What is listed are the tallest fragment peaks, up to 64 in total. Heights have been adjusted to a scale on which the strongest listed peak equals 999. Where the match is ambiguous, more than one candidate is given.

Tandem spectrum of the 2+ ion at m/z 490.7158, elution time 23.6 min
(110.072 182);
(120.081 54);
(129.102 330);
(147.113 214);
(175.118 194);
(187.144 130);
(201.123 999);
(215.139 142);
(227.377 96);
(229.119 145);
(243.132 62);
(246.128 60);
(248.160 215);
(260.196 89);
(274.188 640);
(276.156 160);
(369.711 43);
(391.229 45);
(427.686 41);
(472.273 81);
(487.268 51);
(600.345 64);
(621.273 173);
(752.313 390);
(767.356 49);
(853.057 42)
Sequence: DLMESEEK - 0.95
Modified residues: none
Formula: C39H65N9O18S
Calculated monoisotopic mass: 979.4168 Da
Precursor error: +0.2 ppm
Intensity explained: 51%
Cleavages seen: 4 of 7
Protein match: Inositol 1,4,5-trisphosphate-gated calcium channel ITPR3 (ITPR3, Q14573)
Organism: Homo sapiens
Observed mass: 979.417 Da
Residues whose order the peaks leave open: D1-L2, E4-E6
Fragment assignments: y1-18 = 129.102, y1 = 147.113, a2 = 201.123, b2 = 229.119, y2 = 276.156, y5 = 621.273, y6 = 752.313

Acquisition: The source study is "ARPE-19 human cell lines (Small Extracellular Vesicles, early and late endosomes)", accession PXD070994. In terms of species, the sample is from Homo sapiens. Recorded for this sample: strain: ARPE-19; material: late endosomes; genotype: wild type. The protease here was trypsin. Spectra were acquired on Q Exactive HF.